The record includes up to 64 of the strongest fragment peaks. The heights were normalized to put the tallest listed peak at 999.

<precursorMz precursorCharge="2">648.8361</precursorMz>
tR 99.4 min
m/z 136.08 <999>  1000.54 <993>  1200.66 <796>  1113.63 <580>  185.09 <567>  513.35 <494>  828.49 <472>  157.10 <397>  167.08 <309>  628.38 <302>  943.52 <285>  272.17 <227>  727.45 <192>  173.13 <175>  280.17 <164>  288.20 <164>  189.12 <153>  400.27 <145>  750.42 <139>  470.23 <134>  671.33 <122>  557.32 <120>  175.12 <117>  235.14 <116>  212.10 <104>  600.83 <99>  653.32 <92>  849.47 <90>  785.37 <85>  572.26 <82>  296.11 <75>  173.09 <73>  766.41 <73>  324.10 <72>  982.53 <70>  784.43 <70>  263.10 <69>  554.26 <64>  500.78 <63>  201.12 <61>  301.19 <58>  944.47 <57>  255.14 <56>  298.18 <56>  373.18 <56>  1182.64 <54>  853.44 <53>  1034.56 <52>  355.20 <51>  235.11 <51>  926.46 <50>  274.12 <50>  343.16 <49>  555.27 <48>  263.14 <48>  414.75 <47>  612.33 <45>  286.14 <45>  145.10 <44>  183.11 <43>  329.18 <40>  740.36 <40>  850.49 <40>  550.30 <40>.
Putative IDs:
* FDGQVTVFDLR (confidence 90%)
Modified residues: none
Formula: C59H89N15O18
Calculated mass: 1295.6510 Da
Mass error: +5.1 ppm
Matched intensity: 7%
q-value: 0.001
Protein's organism: Cupriavidus metallidurans
Measured neutral mass: 1295.658 Da
Order not shown by the fragments: F1-D2, G3-Q4, T6-V7, F8-D9
Peak annotations:
y1: 175.12
y2: 288.20
y4: 550.30
y6: 750.42
y7: 849.47
y9: 1034.56
b2: 263.10
a2: 235.11

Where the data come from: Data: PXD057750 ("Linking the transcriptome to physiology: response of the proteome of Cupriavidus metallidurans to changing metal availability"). Species: Cupriavidus metallidurans CH34. Proteolysis was carried out with trypsin. How were the spectra acquired? On Orbitrap Exploris 480, using HCD.